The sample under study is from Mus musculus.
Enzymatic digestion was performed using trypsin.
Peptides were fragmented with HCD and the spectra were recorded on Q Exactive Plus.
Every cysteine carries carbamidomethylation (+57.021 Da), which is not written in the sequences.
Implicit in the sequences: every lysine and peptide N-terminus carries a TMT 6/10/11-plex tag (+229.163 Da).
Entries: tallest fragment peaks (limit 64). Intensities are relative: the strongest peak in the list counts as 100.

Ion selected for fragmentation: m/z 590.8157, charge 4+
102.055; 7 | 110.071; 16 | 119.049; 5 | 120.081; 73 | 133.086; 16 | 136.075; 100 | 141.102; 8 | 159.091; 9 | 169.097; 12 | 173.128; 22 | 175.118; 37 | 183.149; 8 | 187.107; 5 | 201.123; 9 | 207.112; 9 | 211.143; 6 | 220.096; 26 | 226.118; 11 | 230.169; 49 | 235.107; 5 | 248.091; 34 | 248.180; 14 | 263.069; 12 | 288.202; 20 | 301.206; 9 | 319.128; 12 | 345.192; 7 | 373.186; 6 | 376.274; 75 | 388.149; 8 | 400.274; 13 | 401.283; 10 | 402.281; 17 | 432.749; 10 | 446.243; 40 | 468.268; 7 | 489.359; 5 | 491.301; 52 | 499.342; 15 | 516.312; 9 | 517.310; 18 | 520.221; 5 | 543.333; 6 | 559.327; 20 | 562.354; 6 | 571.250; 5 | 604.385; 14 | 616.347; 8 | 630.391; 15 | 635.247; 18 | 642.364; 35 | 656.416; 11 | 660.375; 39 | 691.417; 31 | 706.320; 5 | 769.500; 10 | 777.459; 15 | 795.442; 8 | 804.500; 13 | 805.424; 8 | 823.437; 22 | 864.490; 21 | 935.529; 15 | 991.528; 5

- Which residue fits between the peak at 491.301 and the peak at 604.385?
  They sit 113.084 apart, and that matches leucine or isoleucine (L/I) (residue mass 113.084).

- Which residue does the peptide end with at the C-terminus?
  Lysine, K.

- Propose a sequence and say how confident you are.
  {"TDITYPAGFM[Oxidation]DVISIDK": "99%"}

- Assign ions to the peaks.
  376.27 y1 | 491.30 y2 | 604.39 y3 | 691.42 y4 | 804.50 y5 | 446.24 b2 | 559.33 b3 | 660.38 b4 | 823.44 b5 | 991.53 b7 | 642.36 b4-H2O | 805.42 b5-H2O | 795.44 a5 | 141.10 PA-CO internal | 169.10 PA internal | 173.13 IS-CO internal | 201.12 IS internal | 226.12 PAG internal | 263.07 M[Oxidation]D internal | 373.19 PAGF internal | 520.22 PAGFM[Oxidation] internal | 635.25 PAGFM[Oxidation]D internal | 120.08 imm. F | 136.08 imm. Y | 230.17 whole tag

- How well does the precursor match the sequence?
  Computed m/z 590.8170, giving -2.1 ppm error.